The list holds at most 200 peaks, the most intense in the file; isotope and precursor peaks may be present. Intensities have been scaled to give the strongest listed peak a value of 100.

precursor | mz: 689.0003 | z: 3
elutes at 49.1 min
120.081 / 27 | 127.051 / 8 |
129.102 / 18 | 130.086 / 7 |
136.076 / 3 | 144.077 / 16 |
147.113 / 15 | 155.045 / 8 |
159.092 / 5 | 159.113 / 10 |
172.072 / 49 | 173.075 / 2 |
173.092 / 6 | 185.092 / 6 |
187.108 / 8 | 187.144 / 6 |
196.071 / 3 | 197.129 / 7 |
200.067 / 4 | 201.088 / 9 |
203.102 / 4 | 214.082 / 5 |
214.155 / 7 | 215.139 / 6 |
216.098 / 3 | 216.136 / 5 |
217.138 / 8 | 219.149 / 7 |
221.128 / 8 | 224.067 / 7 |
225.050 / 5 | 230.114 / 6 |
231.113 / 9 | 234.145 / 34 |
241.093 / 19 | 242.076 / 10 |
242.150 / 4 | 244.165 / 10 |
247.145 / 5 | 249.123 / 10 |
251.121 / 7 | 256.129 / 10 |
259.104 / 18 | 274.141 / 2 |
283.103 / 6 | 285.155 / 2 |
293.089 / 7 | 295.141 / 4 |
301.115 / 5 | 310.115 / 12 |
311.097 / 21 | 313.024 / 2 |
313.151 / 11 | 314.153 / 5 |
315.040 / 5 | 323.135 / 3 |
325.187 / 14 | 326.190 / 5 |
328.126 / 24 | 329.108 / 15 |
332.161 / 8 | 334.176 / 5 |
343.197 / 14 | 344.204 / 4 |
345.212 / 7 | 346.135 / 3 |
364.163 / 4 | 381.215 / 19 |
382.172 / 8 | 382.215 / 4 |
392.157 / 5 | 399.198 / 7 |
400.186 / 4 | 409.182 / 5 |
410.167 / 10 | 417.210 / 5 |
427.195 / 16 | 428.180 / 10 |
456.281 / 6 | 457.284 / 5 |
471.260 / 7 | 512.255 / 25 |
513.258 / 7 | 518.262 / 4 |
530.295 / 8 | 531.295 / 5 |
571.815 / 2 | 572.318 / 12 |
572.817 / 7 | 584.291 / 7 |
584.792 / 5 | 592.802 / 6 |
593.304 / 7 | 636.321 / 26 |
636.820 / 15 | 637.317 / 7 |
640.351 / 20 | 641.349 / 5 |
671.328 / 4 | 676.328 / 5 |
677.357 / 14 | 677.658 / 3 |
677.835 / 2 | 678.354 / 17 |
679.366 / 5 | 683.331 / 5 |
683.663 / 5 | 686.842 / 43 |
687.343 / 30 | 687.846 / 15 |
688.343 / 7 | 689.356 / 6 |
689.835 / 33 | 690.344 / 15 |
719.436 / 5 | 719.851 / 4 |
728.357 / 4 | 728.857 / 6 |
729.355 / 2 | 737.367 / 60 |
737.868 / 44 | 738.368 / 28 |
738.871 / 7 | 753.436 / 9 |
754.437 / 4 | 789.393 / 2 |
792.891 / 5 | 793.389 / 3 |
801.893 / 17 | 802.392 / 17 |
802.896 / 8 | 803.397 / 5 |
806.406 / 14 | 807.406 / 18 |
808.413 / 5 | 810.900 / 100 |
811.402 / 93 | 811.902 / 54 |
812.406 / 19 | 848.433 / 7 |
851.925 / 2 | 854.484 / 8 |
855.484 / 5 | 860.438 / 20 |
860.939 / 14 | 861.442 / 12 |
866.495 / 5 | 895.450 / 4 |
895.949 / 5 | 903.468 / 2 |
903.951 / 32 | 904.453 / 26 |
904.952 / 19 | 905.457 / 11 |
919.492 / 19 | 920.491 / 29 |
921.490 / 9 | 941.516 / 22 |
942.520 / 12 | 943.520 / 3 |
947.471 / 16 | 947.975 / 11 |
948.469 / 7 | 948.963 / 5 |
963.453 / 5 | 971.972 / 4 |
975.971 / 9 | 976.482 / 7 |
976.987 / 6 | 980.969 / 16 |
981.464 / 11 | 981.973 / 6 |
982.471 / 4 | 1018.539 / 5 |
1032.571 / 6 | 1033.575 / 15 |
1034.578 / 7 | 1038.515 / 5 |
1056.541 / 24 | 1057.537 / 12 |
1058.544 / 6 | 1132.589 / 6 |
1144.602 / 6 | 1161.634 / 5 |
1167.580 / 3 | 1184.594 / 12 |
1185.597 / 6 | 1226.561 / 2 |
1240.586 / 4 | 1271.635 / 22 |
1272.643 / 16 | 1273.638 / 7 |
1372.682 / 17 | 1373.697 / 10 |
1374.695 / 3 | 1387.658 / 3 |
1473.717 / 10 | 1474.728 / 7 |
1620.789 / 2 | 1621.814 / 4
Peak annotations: y1+ +K at 147.113; y2+ +S at 234.145; y3+ +F at 381.215; y4+ +M at 512.255; y5+ +K at 640.351; y6+ +L at 753.436; y7+ +T at 854.484; y8+ +S at 941.516; y8++ at 471.260; y9+ +D at 1056.541; y10+ +Q at 1184.594; y10++ at 592.802; y11+ +S at 1271.635; y11++ at 636.321; y12+ +T at 1372.682; y12++ at 686.842; y13+ +T at 1473.717; y13++ at 737.367; y14+ +F at 1620.789; y14++ at 810.900; y15++ +V at 860.438; y16++ +S at 903.951; y17++ +S at 947.471; y18++ +G at 975.971; b2+ +NG at 172.072; b3+ +S at 259.104; b4+ +S at 346.135; y1-H2O+ at 129.102; y1-NH3+ at 130.086; y2-H2O+ at 216.136; y10-NH3+ at 1167.580; y10-NH3++ at 584.291; y12-H2O++ at 677.835; y13-H2O++ at 728.357; y13-NH3++ at 728.857; y14-H2O++ at 801.893; y15-NH3++ at 851.925; y16-NH3++ at 895.450; b2-NH3+ at 155.045; b3-H2O+ at 241.093; b3-NH3+ at 242.076; b4-H2O+ at 328.126; b4-NH3+ at 329.108; b5-H2O+ at 427.195; b5-NH3+ at 428.180; a2+ at 144.077; a3+ at 231.113; p-NH3+++ at 683.331; int. SV-CO at 159.113; int. TT-H2O at 185.092; int. SV at 187.108; int. TT at 203.102; int. SQ at 216.098; int. VF-CO at 219.149; int. FT-CO at 221.128; int. VF at 247.145; int. FT at 249.123; int. SSV-H2O at 256.129; int. SSV at 274.141; int. SVF at 334.176; Imm-F at 120.081; b2+ isotope at 173.075; y3+ isotope at 382.215; y4+ isotope at 513.258; y10-NH3++ isotope at 584.792; y10++ isotope at 593.304; y11++ isotope at 636.820; y11++ 2nd isotope at 637.317; y5+ isotope at 641.349; p-NH3+++ isotope at 683.663; y12++ isotope at 687.343; y12++ 2nd isotope at 687.846; y12++ 3rd isotope at 688.343; y13-NH3++ isotope at 729.355; y13++ isotope at 737.868; y13++ 2nd isotope at 738.368; y13++ 3rd isotope at 738.871; y6+ isotope at 754.437; y14-H2O++ isotope at 802.392; y14-H2O++ 2nd isotope at 802.896; y14-H2O++ 3rd isotope at 803.397; y14++ isotope at 811.402; y14++ 2nd isotope at 811.902; y14++ 3rd isotope at 812.406; y7+ isotope at 855.484; y15++ isotope at 860.939; y15++ 2nd isotope at 861.442; y16-NH3++ isotope at 895.949; y16++ isotope at 904.453; y16++ 2nd isotope at 904.952; y16++ 3rd isotope at 905.457; y8+ isotope at 942.520; y8+ 2nd isotope at 943.520; y17++ isotope at 947.975; y17++ 2nd isotope at 948.469; y17++ 3rd isotope at 948.963; y9+ isotope at 1057.537; y9+ 2nd isotope at 1058.544; y10+ isotope at 1185.597; y11+ isotope at 1272.643; y11+ 2nd isotope at 1273.638; y12+ isotope at 1373.697; y12+ 2nd isotope at 1374.695; y13+ isotope at 1474.728
Peptide matches:
1) NGSSVFTTSQDSTLKMFSK	99%
Share of listed intensity explained: 68%
Backbone bonds with an ion: 18 of 18
Organism: Homo sapiens
Residues the ladder does not order: none
Another precursor seems to contribute: LTQILEFGQTPK (2+), giving b2+ at 215.139; y2+ at 244.165; b3+ at 343.197; y3+ at 345.212; b4+ at 456.281; y5+ at 530.295; y7+ at 806.406; y8+ at 919.492; y9+ at 1032.571

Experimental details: The sample was taken from Homo sapiens. The digestion used trypsin. Which fragmentation method? HCD.